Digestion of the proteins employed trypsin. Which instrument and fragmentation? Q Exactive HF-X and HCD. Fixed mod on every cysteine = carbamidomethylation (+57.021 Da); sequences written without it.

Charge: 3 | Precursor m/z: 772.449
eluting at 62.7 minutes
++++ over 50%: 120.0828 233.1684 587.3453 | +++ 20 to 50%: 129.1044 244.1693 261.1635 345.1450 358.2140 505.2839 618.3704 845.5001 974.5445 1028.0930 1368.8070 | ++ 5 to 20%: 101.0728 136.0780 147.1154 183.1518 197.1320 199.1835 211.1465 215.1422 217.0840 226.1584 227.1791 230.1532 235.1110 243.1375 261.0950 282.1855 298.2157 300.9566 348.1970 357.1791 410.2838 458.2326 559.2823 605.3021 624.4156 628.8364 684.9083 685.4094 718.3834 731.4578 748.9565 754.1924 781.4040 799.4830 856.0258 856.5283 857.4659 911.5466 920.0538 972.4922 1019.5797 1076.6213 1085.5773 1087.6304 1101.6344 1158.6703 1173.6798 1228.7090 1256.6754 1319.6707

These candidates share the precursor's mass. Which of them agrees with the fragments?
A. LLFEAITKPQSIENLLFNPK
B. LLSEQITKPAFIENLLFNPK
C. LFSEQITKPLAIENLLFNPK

C; LFSEQITKPLAIENLLFNPK. b and y ions matched: 11 for A, 11 for B and 22 for C.

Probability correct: 0.99
Assigned peaks: {"147.12": "y1 +K", "244.17": "y2 +P", "358.21": "y3 +N", "505.28": "y4 +F", "618.37": "y5 +L", "731.46": "y6 +L", "845.50": "y7 +N", "974.54": "y8 +E", "1087.63": "y9 +I", "1158.67": "y10 +A", "1368.81": "y12 +PL", "684.91": "y12^2", "748.96": "y13^2 +K", "799.48": "y14^2 +T", "856.03": "y15^2 +I", "920.05": "y16^2 +Q", "1028.09": "y18^2 +SE", "1101.63": "y19^2 +F", "261.16": "b2 +LF", "348.20": "b3 +S", "605.30": "b5 +EQ", "718.38": "b6 +I", "1228.71": "b11", "129.10": "y1-18", "226.16": "y2-18", "911.55": "y16-17^2", "1019.58": "y18-17^2", "233.17": "a2", "183.15": "internal PL-28", "197.13": "internal IT-18", "199.18": "internal LL-28", "211.15": "internal PL", "215.14": "internal IT", "217.08": "internal SE", "227.18": "internal LL", "230.15": "internal TK", "235.11": "internal FS", "243.14": "internal IE", "282.19": "internal PLA", "298.22": "internal LAI", "345.15": "internal SEQ", "357.18": "internal IEN", "410.28": "internal KPLA", "458.23": "internal SEQI", "101.07": "imm Q", "120.08": "imm F", "685.41": "y12^2 13C", "856.53": "y15^2 13C"}